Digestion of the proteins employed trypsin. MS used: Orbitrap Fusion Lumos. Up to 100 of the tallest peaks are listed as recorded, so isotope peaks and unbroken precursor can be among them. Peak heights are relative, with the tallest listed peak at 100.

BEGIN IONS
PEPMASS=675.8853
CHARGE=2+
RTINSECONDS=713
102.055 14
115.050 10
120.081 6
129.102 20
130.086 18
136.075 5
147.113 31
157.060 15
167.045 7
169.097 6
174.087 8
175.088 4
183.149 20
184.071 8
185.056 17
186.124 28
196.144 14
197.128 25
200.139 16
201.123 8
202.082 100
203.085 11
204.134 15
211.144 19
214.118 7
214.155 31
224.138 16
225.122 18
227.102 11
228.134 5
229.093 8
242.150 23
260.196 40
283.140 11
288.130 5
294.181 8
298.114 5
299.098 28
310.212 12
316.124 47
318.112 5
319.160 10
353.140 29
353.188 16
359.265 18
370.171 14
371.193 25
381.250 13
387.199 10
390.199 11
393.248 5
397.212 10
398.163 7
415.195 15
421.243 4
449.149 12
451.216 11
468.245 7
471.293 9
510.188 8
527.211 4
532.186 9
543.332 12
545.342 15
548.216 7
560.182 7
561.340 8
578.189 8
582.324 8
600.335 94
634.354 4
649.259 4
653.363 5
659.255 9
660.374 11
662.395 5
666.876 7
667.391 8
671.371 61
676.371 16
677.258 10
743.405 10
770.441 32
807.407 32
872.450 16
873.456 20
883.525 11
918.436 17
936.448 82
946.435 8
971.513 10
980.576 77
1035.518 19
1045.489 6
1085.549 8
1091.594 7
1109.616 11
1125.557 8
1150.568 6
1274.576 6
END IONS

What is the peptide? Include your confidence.
QLEPLVAPLADGK
Assignment confidence: 99%

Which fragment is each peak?
* 102.055 = E immonium
* 129.102 = y1-18
* 130.086 = y1-17
* 147.113 = y1
* 186.124 = y2-18
* 204.134 = y2
* 214.155 = a2
* 224.138 = b2-18
* 225.122 = b2-17
* 242.150 = b2
* 310.212 = internal PLV
* 319.160 = y3
* 371.193 = b3
* 381.250 = internal PLVA
* 390.199 = y4
* 451.216 = b4-17
* 468.245 = b4
* 582.324 = y6-18
* 600.335 = y6
* 653.363 = y7-18
* 666.876 = precursor-18^2
* 671.371 = y7
* 770.441 = y8
* 883.525 = y9
* 980.576 = y10
* 1109.616 = y11

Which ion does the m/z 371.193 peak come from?
Assignment for m/z 371.193: b3, i.e. the first 3 residues (QLE), charge 1+.

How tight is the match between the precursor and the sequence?
The calculated m/z comes out at 675.8850, for an error of +0.4 ppm.